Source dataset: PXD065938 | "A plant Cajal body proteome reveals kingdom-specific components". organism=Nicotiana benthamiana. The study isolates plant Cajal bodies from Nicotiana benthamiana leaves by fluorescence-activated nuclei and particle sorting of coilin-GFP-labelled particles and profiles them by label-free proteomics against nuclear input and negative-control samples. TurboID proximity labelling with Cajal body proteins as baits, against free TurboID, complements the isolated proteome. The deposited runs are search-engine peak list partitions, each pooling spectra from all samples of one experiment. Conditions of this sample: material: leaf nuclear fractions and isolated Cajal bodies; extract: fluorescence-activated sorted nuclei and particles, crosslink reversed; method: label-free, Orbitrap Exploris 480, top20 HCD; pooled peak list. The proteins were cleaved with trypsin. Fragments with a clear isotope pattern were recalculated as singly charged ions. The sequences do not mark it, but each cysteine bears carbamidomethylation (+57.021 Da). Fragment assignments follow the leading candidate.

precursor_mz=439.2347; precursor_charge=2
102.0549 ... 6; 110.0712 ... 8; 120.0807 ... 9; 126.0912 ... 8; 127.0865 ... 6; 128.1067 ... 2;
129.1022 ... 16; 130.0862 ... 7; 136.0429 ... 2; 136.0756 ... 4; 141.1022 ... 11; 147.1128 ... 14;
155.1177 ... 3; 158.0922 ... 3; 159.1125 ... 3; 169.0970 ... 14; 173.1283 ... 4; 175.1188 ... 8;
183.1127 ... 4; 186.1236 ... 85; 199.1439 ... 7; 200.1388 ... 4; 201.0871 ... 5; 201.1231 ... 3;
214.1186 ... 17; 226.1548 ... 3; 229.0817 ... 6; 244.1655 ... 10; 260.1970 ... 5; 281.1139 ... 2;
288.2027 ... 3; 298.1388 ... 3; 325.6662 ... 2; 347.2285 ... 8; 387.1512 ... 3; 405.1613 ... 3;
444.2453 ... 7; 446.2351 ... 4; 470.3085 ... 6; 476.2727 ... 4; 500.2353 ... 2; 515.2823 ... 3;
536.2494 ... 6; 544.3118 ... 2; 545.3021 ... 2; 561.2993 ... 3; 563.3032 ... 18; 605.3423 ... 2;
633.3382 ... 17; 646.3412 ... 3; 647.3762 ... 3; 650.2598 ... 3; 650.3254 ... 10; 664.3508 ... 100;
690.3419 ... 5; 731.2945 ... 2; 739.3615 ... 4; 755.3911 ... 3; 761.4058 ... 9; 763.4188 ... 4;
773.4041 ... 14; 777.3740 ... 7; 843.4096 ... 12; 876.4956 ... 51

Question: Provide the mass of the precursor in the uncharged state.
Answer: Taking the proton mass 1.00728 off the m/z and then multiplying by 2 gives 876.455 Da.

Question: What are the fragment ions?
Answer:
ion	m/z
y1	147.11
y2	260.20
y3	347.23
y4	476.27
y5	563.30
y6	664.35
y7	763.42
b2	214.12
y1-H2O	129.10
y1-NH3	130.09
y6-H2O	646.34
b3-NH3	298.14
a2	186.12
int(VT-CO)	173.13
int(VT-H2O)	183.11
int(VT)	201.12
int(TSES)	405.16
E immonium	102.05

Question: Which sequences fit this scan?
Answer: {"NVTSESLK": "99%"}

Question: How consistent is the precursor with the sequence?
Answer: The theoretical m/z is 439.2349, which gives an error of -0.5 ppm.

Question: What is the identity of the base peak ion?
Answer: Assignment for m/z 664.3508: y6, i.e. the last 6 residues (TSESLK), charge 1+.

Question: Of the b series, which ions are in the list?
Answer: b2.

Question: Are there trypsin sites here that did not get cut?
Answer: Zero missed sites.